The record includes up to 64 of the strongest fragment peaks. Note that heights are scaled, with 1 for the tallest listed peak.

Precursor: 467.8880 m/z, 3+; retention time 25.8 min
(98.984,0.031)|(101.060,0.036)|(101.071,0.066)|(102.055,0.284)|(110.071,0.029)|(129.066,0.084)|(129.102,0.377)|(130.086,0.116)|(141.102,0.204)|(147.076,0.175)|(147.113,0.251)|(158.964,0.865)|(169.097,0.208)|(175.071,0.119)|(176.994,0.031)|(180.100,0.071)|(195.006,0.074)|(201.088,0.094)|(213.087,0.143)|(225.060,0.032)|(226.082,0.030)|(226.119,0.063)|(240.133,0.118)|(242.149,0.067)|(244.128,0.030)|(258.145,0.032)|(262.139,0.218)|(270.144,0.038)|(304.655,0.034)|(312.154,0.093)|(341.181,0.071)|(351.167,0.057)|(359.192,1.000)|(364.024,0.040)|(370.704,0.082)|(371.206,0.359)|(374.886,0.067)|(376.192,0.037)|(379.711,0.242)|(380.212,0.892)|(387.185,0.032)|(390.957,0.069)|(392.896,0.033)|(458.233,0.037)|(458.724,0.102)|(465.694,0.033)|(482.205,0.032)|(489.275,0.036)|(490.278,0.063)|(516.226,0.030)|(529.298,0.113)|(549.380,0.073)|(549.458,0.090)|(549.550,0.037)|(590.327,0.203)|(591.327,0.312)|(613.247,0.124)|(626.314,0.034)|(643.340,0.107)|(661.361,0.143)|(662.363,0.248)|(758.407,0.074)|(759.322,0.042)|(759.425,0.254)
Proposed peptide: KEEENENGIPDK (99%)
Modifications: none; Calculated monoisotopic mass: 1400.6420 Da; Mass error: +0.2 ppm; Cleavages seen: 9 of 11; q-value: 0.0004
Peak identities: y3 359.192, y1-H2O 129.102, Imm-E 102.055, y1 147.113, y2 262.139, b5-NH3 613.247, b2-H2O 240.133, y1-NH3 130.086, y5 529.298, y6 643.340, y3^2 180.100, y3-H2O 341.181, y6-NH3 626.314, b8^2 465.694, b3 387.185, b2 258.145, b4 516.226, y2-H2O 244.128

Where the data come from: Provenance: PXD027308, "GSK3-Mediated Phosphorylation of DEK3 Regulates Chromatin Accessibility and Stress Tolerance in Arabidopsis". The sample under study is from Arabidopsis thaliana. Sample conditions: material: seedling nuclei; time: 10 days old; genotype: DEK3 T313A-GFP (phospho-null); treatment: GFP immunoprecipitation; extract: anti-GFP pull-down of cross-linked nuclear extract. The peptides come from proteins digested with trypsin. These are HCD spectra acquired on Q Exactive.